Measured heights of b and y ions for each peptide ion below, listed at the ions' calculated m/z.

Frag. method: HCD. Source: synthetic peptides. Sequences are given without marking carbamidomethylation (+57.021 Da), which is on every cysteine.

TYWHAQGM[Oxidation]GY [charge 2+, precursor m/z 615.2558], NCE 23
965.393,100 <y8>
239.103,80 <y2>
991.409,71 <b8>
787.352,56 <b6>
182.081,40 <y1>
265.118,38 <b2>
496.208,35 <b8^2>
443.159,28 <y4>
844.374,28 <b7>
1048.431,25 <b9>
524.719,22 <b9^2>
659.294,21 <b5>
386.138,17 <y3>
779.314,17 <y7>
451.198,13 <b3>
642.255,13 <y6>
564.732,10 <y9^2>

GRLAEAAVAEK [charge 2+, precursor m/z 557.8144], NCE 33
669.368,100 <b7>
768.436,73 <b8>
839.473,59 <b9>
147.113,47 <y1>
968.516,47 <b10>
347.193,32 <y3>
276.155,24 <y2>
598.331,18 <b6>
335.188,14 <b7^2>
527.294,11 <b5>
384.722,10 <b8^2>
901.499,6 <y9>
214.130,5 <b2>
446.261,5 <y4>
588.335,4 <y6>
717.378,4 <y7>
788.415,4 <y8>
299.669,3 <b6^2>
327.214,2 <b3>
398.251,2 <b4>
420.240,2 <b9^2>
517.298,2 <y5>

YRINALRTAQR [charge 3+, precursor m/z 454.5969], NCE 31
521.809,100 <y9^2>
594.336,65 <b10^2>
175.119,51 <y1>
475.262,49 <y4>
618.336,42 <b5>
465.267,34 <y8^2>
530.307,30 <b9^2>
444.264,22 <b7^2>
547.299,19 <b4>
374.215,14 <y3>
320.172,11 <b2>
408.246,9 <y7^2>
731.420,7 <b6>
303.178,6 <y2>
316.185,6 <y5^2>
494.788,6 <b8^2>
274.153,5 <b4^2>

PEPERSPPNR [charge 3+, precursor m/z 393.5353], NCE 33
476.752,100 <y8^2>
541.273,27 <y9^2>
175.119,15 <y1>
483.267,12 <y4>
227.103,11 <b2>
363.704,11 <y6^2>
570.299,11 <y5>
386.215,4 <y3>
428.225,4 <y7^2>

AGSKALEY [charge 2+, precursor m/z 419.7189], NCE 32
182.081,100 <y1>
528.314,20 <b6>
415.230,19 <b5>
344.193,17 <b4>
129.066,12 <b2>
657.357,11 <b7>
767.393,5 <y7>
710.372,4 <y6>
216.098,3 <b3>
329.182,2 <b7^2>
623.340,2 <y5>
311.124,1 <y2>